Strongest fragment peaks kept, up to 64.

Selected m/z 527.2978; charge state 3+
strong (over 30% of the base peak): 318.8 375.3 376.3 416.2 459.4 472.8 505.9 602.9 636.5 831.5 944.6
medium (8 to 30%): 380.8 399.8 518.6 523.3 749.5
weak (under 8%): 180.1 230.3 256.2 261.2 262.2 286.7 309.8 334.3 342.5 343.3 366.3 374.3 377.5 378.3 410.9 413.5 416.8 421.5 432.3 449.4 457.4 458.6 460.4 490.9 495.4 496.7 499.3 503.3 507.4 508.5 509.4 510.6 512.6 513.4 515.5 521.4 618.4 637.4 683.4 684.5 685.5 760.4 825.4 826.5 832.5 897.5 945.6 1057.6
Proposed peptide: [TMT6plex]-ETDNAAIIM[Oxidation]K[TMT6plex]
Probability correct: 0.99
Elemental formula: C62[13C]8H120N14[15N]2O22S | Explained intensity: 65% | Cleavages seen: 6 of 9 | Taxon: Homo sapiens | Neutral mass: 1578.872 Da | Stretches of unproven order: E1-D3, N4-A5
Identified fragments:
376.3	y1
523.3	y2
636.5	y3
318.8	y3^2
749.5	y4
375.3	y4^2
410.9	y5^2
503.3	y7^2
760.4	b5
380.8	b5^2
831.5	b6
416.2	b6^2
944.6	b7
472.8	b7^2
1057.6	b8
602.9	b9^2
618.4	y3-18
432.3	a2
377.5	y1+i
637.4	y3+i
832.5	b6+i
945.6	b7+i

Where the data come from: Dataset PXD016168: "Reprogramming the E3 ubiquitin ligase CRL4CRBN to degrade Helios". The sample was obtained from Homo sapiens. Recorded for this sample: run type: fraction series; strain: Jurkat; material: cells; health: T-cell acute lymphoblastic leukemia cell line; time: 4 hours; tmt channels: vehicle (DMSO) x3, ALV1 1 µM, ALV2 1 µM; fraction: 11. The peptides come from proteins digested with trypsin. The spectra come from Orbitrap Fusion Lumos, and fragmentation was by CID. Fragment m/z values are accurate only to about 0.5.